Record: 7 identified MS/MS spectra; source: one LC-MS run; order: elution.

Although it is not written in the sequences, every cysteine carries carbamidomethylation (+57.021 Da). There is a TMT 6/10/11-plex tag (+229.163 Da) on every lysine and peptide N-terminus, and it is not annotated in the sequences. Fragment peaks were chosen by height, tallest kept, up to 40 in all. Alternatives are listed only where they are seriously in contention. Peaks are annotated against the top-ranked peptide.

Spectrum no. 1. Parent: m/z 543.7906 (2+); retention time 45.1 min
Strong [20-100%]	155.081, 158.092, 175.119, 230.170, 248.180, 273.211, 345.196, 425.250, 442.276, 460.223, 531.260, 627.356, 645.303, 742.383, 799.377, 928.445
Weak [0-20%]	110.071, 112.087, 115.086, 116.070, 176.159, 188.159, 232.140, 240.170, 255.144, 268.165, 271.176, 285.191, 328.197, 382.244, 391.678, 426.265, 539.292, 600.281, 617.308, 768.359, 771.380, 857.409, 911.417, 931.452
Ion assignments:
| m/z | ion |
|---|---|
| 112.087 | R-NH3 immonium |
| 155.081 | int(PG) |
| 158.092 | y1-NH3 |
| 175.119 | y1 |
| 230.170 | whole tag |
| 268.165 | int(PGI) |
| 271.176 | y2-NH3 |
| 328.197 | y3-NH3 |
| 345.196 | b1 |
| 425.250 | y4-NH3 |
| 442.276 | y4 |
| 460.223 | b2 |
| 531.260 | b3 |
| 539.292 | y5-NH3 |
| 617.308 | a4 |
| 627.356 | y6 |
| 645.303 | b4 |
| 742.383 | y7 |
| 771.380 | a6 |
| 799.377 | b6 |
Proposed peptide: N[Deamidated]DANPGIR (high)

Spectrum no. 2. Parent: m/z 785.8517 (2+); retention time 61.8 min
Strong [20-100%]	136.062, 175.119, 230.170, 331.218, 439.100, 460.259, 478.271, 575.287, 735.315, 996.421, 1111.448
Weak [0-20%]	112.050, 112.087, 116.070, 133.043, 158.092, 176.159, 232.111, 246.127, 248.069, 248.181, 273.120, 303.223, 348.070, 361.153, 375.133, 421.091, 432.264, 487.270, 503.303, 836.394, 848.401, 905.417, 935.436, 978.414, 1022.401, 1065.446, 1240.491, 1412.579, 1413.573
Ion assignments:
| m/z | ion |
|---|---|
| 112.087 | R-NH3 immonium |
| 133.043 | C(cam) immonium |
| 158.092 | y1-NH3 |
| 175.119 | y1 |
| 230.170 | whole tag |
| 248.069 | int(SC) |
| 273.120 | y2-NH3 |
| 303.223 | a1 |
| 331.218 | b1 |
| 361.153 | int(CLS) |
| 375.133 | int(CVD) |
| 432.264 | a2 |
| 460.259 | b2 |
| 575.287 | b3 |
| 735.315 | b4 |
| 836.394 | y7 |
| 848.401 | b5 |
| 935.436 | b6 |
| 978.414 | y8-H2O |
| 996.421 | y8 |
| 1111.448 | y9 |
| 1240.491 | y10 |
Proposed peptide: TEN[Deamidated]CLSSCVDR (high)

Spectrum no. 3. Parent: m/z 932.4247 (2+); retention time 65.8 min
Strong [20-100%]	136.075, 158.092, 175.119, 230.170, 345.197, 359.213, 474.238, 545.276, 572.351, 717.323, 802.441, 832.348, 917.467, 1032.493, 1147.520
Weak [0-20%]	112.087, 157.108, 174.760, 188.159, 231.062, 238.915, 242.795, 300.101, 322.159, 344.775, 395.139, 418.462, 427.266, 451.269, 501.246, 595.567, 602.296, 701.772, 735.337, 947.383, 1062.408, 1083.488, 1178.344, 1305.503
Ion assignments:
| m/z | ion |
|---|---|
| 112.087 | R-NH3 immonium |
| 157.108 | y1-H2O |
| 158.092 | y1-NH3 |
| 175.119 | y1 |
| 230.170 | whole tag |
| 231.062 | int(DN[Deamidated]) |
| 359.213 | b1 |
| 427.266 | y4-NH3 |
| 474.238 | b2 |
| 545.276 | b3 |
| 572.351 | y6 |
| 602.296 | b4 |
| 717.323 | b5 |
| 802.441 | y8 |
| 832.348 | b6 |
| 917.467 | y9 |
| 947.383 | b7 |
| 1032.493 | y10 |
| 1062.408 | b8 |
| 1147.520 | y11 |
Proposed peptide: EDAGDN[Deamidated]DDTEGAIGVR (high)

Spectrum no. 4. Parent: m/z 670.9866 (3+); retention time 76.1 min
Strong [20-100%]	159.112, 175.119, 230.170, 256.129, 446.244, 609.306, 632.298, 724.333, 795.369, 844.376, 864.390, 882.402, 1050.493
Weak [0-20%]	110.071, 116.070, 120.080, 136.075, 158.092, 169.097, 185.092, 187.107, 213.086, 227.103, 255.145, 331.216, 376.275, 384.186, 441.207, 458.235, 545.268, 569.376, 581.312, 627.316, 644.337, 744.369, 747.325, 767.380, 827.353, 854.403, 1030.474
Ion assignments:
| m/z | ion |
|---|---|
| 136.075 | Y immonium |
| 158.092 | y1-NH3 |
| 159.112 | int(SV-CO) |
| 169.097 | int(SV-H2O) |
| 175.119 | y1 |
| 185.092 | int(PD-CO) |
| 187.107 | int(SV) |
| 213.086 | int(PD) |
| 227.103 | int(PE) |
| 230.170 | whole tag |
| 331.216 | b1 |
| 384.186 | y3-NH3 |
| 441.207 | y4-NH3 |
| 446.244 | b2 |
| 458.235 | y4 |
| 545.268 | y5 |
| 581.312 | a3 |
| 609.306 | b3 |
| 632.298 | y6 |
| 724.333 | b4 |
| 747.325 | y7 |
| 767.380 | a5 |
| 795.369 | b5 |
| 827.353 | y8-NH3 |
| 844.376 | y8 |
| 854.403 | a6 |
| 864.390 | b6-H2O |
| 882.402 | b6 |
| 1030.474 | y10 |
| 1050.493 | b8-H2O |
Proposed peptide: TDYN[Deamidated]ASVSVPDSSGPER (high)

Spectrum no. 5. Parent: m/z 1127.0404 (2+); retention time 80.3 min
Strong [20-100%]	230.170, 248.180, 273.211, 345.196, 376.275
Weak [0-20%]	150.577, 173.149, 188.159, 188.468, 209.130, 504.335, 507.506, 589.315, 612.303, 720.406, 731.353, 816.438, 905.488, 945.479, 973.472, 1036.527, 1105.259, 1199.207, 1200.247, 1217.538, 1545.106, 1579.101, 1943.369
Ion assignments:
| m/z | ion |
|---|---|
| 230.170 | whole tag |
| 345.196 | b1 |
| 376.275 | y1 |
| 504.335 | y2 |
| 720.406 | y4 |
| 731.353 | b5 |
| 905.488 | y6 |
| 945.479 | a7 |
| 973.472 | b7 |
| 1036.527 | y7 |
| 1217.538 | b9 |
Proposed peptide: N[Deamidated]SGQNLEEDMGQSEQK (fairly high)

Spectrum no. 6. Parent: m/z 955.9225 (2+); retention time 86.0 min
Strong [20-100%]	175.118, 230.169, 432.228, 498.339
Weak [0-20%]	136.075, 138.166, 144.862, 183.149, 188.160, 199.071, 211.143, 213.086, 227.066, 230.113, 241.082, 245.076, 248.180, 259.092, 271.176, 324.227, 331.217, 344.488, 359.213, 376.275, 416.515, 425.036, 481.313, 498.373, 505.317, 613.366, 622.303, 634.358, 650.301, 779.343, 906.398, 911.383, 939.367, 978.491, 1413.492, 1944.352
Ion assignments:
| m/z | ion |
|---|---|
| 175.118 | y1 |
| 183.149 | int(PL-CO) |
| 211.143 | int(PL) |
| 213.086 | int(DP) |
| 227.066 | int(EN[Deamidated]-H2O) |
| 230.169 | whole tag |
| 245.076 | int(EN[Deamidated]) |
| 271.176 | y2-NH3 |
| 324.227 | int(PLL) |
| 432.228 | b2 |
| 481.313 | y4-NH3 |
| 498.339 | y4 |
| 613.366 | y5 |
| 622.303 | a4 |
| 650.301 | b4 |
| 779.343 | b5 |
| 911.383 | a6 |
| 939.367 | b6 |
| 1413.492 | b10 |
Proposed peptide: SDMSECEN[Deamidated]DDPLLR (fairly high)

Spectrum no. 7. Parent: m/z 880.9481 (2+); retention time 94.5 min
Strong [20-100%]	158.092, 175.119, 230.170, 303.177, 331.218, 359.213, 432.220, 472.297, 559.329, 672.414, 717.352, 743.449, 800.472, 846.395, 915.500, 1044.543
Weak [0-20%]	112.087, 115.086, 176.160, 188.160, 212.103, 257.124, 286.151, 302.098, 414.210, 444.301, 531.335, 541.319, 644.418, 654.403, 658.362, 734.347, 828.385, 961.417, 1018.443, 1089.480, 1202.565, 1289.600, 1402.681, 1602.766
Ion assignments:
| m/z | ion |
|---|---|
| 112.087 | R-NH3 immonium |
| 158.092 | y1-NH3 |
| 175.119 | y1 |
| 230.170 | whole tag |
| 286.151 | y3-NH3 |
| 302.098 | int(GN[Deamidated]E) |
| 303.177 | y3 |
| 331.218 | a1 |
| 359.213 | b1 |
| 414.210 | y4-H2O |
| 432.220 | y4 |
| 444.301 | a2 |
| 472.297 | b2 |
| 531.335 | a3 |
| 541.319 | b3-H2O |
| 559.329 | b3 |
| 644.418 | a4 |
| 654.403 | b4-H2O |
| 672.414 | b4 |
| 717.352 | y7 |
| 743.449 | b5 |
| 800.472 | b6 |
| 828.385 | y8-H2O |
| 846.395 | y8 |
| 915.500 | b7 |
| 961.417 | y9 |
| 1018.443 | y10 |
| 1044.543 | b8 |
| 1089.480 | y11 |
| 1202.565 | y12 |
| 1289.600 | y13 |
| 1402.681 | y14 |
Proposed peptide: ELSLAGN[Deamidated]ELGDEGAR (high)

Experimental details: Species sampled: Homo sapiens. Experimental condition: strain: MIA PaCa-2; material: cells. Digestion: trypsin. Data acquired on Q Exactive.